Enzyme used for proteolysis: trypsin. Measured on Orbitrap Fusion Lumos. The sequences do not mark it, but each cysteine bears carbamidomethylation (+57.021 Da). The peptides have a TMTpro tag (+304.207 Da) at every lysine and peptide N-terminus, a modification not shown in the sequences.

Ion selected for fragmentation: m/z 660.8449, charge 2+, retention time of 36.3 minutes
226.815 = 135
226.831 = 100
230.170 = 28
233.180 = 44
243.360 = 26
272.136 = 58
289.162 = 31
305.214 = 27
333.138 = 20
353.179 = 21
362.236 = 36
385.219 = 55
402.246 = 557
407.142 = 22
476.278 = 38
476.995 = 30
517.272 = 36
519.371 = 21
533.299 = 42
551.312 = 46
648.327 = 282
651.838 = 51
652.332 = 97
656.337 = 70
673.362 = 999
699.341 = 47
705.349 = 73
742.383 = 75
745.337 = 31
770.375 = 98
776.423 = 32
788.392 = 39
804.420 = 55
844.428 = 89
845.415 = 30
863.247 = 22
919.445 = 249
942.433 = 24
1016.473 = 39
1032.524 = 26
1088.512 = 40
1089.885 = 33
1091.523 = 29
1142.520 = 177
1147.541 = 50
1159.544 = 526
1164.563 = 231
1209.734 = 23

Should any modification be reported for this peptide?
Yes. To be listed: deamidation on N4.

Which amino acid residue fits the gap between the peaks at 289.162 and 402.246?
gap=113.084; residue=leucine or isoleucine (L/I); residue mass=113.084

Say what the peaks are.
289.162 is y2; 402.246 is y3; 517.272 is y4; 673.362 is y6; 788.392 is y7; 845.415 is y8; 362.236 is b1; 476.278 is b2; 533.299 is b3; 648.327 is b4; 705.349 is b5; 804.420 is b6; 919.445 is b7; 1032.524 is b8; 272.136 is y2-NH3; 385.219 is y3-NH3; 656.337 is y6-NH3; 770.375 is y7-H2O; 942.433 is y9-NH3; 776.423 is a6; 651.838 is precursor-H2O^2; 652.332 is precursor-NH3^2; 305.214 is intact tag

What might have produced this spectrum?
GNGN[+0.9840]GVDLNR
Conf.: 0.99
Not ruled out: none

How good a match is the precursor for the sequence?
m/z calculated: 660.8450. Resulting error: -0.1 ppm.

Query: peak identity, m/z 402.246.
At m/z 402.246: y3, corresponding to the last 3 residues (LNR), charge 1+.

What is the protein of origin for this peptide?
Putative carboxypeptidase (Bd1776, Q6MM67), residues 78 to 87.

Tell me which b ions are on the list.
b1, b2, b3, b4, b5, b6, b7 and b8.